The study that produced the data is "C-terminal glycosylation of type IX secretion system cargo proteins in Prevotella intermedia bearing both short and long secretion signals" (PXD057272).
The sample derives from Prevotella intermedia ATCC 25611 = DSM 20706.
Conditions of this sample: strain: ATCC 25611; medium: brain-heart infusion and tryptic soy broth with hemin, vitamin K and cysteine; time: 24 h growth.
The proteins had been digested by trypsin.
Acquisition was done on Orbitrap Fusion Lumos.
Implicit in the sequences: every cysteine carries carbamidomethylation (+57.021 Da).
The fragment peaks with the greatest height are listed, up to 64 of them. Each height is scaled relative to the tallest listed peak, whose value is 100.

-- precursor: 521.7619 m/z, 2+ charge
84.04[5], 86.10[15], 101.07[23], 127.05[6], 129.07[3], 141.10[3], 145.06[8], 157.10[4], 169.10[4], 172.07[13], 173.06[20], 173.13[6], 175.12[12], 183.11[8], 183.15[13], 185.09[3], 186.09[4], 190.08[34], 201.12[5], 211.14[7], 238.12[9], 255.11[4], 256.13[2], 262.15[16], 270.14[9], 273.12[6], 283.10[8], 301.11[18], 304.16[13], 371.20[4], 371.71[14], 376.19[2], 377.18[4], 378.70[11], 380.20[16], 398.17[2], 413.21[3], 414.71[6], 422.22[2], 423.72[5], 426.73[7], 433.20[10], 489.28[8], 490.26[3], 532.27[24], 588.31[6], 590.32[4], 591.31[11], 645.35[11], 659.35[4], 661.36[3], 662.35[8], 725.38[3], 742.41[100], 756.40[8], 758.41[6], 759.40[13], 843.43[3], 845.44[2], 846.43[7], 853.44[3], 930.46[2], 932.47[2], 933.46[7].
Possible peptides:
#1 N(deam)GQPIVEER (fairly high)
Formula: C43H71N13O17
Theoretical neutral mass: 1041.5091 Da
Precursor error: +0.2 ppm
Cleavages seen: 7 of 8
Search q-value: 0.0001
Order not fixed by the main ion series: N1-G2
Peaks accounted for: 175.12 (y(1)); 304.16 (y(2)); 433.20 (y(3)); 532.27 (y(4)); 645.35 (y(5)); 742.41 (y(6)); 371.71 (y(6)(2+)); 173.06 (b(2)); 301.11 (b(3)); 398.17 (b(4)); 725.38 (y(6)-17); 853.44 (y(7)-17); 426.73 (y(7)-18(2+)); 283.10 (b(3)-18); 145.06 (a(2)); 273.12 (a(3)); 183.15 (internal-PI-28); 186.09 (internal-GQ); 211.14 (internal-PI); 84.04 (E-18 immonium); 86.10 (L/I immonium); 101.07 (Q immonium)